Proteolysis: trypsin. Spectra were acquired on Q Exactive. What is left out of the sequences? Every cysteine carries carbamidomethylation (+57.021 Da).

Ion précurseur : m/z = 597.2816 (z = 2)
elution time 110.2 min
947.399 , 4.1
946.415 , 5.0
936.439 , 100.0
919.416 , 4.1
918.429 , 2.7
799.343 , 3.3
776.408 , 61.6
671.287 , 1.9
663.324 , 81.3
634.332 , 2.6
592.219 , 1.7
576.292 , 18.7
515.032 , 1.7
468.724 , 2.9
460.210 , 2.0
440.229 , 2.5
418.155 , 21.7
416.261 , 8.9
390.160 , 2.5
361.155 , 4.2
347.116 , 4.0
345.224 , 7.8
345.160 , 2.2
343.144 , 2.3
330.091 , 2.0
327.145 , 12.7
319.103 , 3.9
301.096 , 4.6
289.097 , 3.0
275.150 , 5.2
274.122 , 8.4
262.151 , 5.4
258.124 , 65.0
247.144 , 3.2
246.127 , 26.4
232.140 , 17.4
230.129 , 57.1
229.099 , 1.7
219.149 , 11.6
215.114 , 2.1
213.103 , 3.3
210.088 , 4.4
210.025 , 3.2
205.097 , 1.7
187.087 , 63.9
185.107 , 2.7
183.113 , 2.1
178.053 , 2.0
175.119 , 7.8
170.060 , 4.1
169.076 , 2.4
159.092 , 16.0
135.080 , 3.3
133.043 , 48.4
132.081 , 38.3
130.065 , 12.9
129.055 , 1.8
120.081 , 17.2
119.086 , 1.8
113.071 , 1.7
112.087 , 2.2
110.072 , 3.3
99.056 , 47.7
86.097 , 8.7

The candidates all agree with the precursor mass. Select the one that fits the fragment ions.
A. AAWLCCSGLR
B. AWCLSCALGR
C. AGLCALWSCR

Choice B, AWCLSCALGR.

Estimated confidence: secure, 99%
Annotated peaks:
86.097 → Imm-L/I
112.087 → Imm-R-NH3
133.043 → Imm-C(cam)
159.092 → Imm-W
175.119 → y1
215.114 → y2-NH3
230.129 → a2
232.140 → y2
246.127 → internal CL-CO
258.124 → b2
274.122 → internal CL
343.144 → internal CLS-H2O
345.160 → internal CAL
345.224 → y3
347.116 → internal WC
361.155 → internal CLS
390.160 → a3
416.261 → y4
418.155 → b3
460.210 → y8-NH3^2+
468.724 → y8^2+
576.292 → y5
663.324 → y6
776.408 → y7
918.429 → y8-H2O
919.416 → y8-NH3
936.439 → y8